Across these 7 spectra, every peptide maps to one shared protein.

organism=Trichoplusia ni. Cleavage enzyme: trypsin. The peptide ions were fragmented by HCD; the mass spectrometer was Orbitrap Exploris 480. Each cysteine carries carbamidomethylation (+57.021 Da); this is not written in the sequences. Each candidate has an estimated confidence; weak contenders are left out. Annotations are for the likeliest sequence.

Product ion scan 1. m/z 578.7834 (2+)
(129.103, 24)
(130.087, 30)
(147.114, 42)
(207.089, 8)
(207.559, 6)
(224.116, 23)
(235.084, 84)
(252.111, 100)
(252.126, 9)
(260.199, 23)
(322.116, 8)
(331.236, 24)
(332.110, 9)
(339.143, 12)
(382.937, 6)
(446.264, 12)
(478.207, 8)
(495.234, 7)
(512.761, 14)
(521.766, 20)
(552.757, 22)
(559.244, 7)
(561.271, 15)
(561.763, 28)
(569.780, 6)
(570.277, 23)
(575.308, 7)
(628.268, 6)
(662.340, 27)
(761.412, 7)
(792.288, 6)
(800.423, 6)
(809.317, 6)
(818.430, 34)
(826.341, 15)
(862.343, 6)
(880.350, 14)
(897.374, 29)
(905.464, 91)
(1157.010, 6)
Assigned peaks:
y1-H2O+: 129.103
y1-NH3+: 130.087
y1+: 147.114
a2+: 224.116
b2-NH3+: 235.084
b2+: 252.111
y2+: 260.199
b3-NH3+: 322.116
y3+: 331.236
SED internal: 332.110
b3+: 339.143
y4+: 446.264
b5-NH3+: 478.207
b5+: 495.234
y10-H2O++: 512.761
y10++: 521.766
parent-H2O++: 569.780
parent-NH3++: 570.277
y5+: 575.308
y6+: 662.340
y7+: 761.412
y8-H2O+: 800.423
b8-NH3+: 809.317
y8+: 818.430
b8+: 826.341
b9-NH3+: 880.350
b9+: 897.374
y9+: 905.464
Putative peptide: NHSGVSEDALK
Confidence: 0.99

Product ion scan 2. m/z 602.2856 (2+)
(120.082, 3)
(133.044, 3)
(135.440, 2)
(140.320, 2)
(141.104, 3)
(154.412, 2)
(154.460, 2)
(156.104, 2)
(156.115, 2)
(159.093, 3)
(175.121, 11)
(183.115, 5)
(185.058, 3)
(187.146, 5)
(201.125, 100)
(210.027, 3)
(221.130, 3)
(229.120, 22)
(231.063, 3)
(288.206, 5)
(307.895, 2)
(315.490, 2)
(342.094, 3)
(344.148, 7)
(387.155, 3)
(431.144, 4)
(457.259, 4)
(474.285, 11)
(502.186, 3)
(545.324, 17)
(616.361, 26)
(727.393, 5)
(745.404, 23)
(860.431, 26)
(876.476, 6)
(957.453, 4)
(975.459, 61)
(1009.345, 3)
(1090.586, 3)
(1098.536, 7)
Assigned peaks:
immonium W: 159.093
y1+: 175.121
a2+: 201.125
b2+: 229.120
DD internal: 231.063
y2+: 288.206
b3+: 344.148
DEAA internal: 387.155
DDEA internal: 431.144
y3-NH3+: 457.259
y3+: 474.285
y4+: 545.324
y5+: 616.361
y6-H2O+: 727.393
y6+: 745.404
y7+: 860.431
y8-H2O+: 957.453
y8+: 975.459
Putative peptide: DLDDEAAWIR
Confidence: 0.99

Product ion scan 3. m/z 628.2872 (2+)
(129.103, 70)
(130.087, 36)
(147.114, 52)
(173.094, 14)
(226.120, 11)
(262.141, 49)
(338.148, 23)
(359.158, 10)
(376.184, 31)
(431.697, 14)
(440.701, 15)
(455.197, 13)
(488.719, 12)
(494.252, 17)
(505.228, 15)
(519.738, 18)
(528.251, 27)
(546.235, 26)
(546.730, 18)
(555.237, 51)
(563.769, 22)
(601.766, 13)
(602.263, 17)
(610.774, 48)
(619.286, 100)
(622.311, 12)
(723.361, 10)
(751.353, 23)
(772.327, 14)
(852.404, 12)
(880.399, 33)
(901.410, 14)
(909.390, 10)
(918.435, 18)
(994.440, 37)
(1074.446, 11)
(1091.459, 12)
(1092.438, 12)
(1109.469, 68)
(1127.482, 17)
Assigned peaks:
y1-H2O+: 129.103
y1-NH3+: 130.087
y1+: 147.114
a2+: 173.094
y2+: 262.141
b3+: 338.148
y3-NH3+: 359.158
y3+: 376.184
b7-H2O++: 431.697
b7++: 440.701
b8-H2O++: 488.719
b4+: 494.252
y4+: 505.228
y8-NH3++: 519.738
y8++: 528.251
b9-H2O++: 546.235
b9-NH3++: 546.730
b9++: 555.237
y9++: 563.769
parent-H2O++: 619.286
b5+: 622.311
a6+: 723.361
b6+: 751.353
a7+: 852.404
b7+: 880.399
y7-NH3+: 901.410
y7+: 918.435
b8+: 994.440
b9-H2O+: 1091.459
b9-NH3+: 1092.438
b9+: 1109.469
Putative peptide: EAHRQEENDK
Confidence: 0.99

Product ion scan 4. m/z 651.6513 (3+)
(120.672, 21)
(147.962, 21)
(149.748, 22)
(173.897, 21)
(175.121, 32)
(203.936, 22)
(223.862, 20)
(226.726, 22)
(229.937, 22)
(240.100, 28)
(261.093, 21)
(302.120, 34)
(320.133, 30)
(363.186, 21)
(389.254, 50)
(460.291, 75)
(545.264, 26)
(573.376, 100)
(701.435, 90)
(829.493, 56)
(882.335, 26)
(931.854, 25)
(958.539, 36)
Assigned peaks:
y1+: 175.121
ME internal: 261.093
b3-H2O+: 302.120
b3+: 320.133
y3+: 389.254
y4+: 460.291
y5+: 573.376
y6+: 701.435
y7+: 829.493
b9+: 882.335
y8+: 958.539
Putative peptide: TSMMEGTGSLEQQLATLR
Confidence: 0.99

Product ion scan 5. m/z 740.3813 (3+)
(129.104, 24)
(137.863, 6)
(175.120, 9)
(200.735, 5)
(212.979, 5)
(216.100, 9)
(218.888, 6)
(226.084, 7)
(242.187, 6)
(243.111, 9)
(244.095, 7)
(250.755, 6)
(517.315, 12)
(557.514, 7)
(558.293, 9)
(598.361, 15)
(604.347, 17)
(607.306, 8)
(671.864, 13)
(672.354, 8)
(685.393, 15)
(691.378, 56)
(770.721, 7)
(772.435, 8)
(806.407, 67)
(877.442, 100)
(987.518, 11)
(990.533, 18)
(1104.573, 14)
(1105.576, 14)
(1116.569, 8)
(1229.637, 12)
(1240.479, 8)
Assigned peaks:
y1+: 175.120
SQ internal: 216.100
b2+: 242.187
QN internal: 243.111
DAG internal: 244.095
y5+: 517.315
b11++: 558.293
b6+: 598.361
y6+: 604.347
b7+: 685.393
y7+: 691.378
y8+: 806.407
y9+: 877.442
b10+: 987.518
y10+: 990.533
y11+: 1104.573
y11+ isotope: 1105.576
Putative peptide: KIDAGLSSSQQNLADSSSIAAR
Confidence: 0.99

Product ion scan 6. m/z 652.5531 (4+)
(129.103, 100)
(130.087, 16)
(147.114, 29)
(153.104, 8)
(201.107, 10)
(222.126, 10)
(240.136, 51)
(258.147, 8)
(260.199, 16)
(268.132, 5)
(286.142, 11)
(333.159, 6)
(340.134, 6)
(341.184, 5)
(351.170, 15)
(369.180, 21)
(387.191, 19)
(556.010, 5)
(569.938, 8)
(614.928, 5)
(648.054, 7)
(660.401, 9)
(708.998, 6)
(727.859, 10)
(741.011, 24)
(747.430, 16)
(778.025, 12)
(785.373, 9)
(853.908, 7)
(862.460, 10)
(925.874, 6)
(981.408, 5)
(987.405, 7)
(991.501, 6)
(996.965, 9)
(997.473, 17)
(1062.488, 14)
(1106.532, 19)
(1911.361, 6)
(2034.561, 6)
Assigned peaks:
y1-H2O+: 129.103
y1-NH3+: 130.087
y1+: 147.114
b2-H2O+: 240.136
b2+: 258.147
y2+: 260.199
b3-H2O+: 369.180
b3+: 387.191
y20++++: 556.010
parent-H2O++++: 648.054
y6+: 660.401
y13++: 727.859
y20+++: 741.011
y7+: 747.430
y14++: 785.373
y15++: 853.908
y8+: 862.460
y9+: 991.501
y18++: 996.965
y18++ isotope: 997.473
y19++: 1062.488
y10+: 1106.532
Putative peptide: EKEPMANTHDYGKDEDSSEALLK
Confidence: 0.99

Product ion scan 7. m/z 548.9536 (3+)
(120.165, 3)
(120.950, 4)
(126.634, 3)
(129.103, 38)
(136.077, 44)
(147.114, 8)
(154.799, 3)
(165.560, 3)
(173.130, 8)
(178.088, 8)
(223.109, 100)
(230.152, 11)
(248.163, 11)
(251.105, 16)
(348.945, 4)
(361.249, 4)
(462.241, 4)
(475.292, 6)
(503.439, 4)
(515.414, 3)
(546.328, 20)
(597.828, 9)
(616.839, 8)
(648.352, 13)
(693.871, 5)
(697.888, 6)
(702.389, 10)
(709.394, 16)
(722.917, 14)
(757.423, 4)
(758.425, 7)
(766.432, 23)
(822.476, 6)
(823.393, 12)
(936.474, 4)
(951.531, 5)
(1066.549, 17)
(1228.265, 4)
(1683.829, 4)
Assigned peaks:
y1-H2O+: 129.103
immonium Y: 136.077
y1+: 147.114
a2+: 223.109
y2-H2O+: 230.152
y2+: 248.163
b2+: 251.105
y3+: 361.249
LYAN internal: 462.241
y4+: 475.292
y5+: 546.328
y10++: 597.828
y11++: 648.352
y12++: 697.888
y6+: 709.394
y7+: 822.476
b7+: 823.393
b8+: 936.474
y8+: 951.531
y9+: 1066.549
Putative peptide: SYVTKDELYANLTK
Confidence: 0.99

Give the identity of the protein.
Spectrin alpha chain isoform X1 (LOC113494614, A0A7E5VKL6).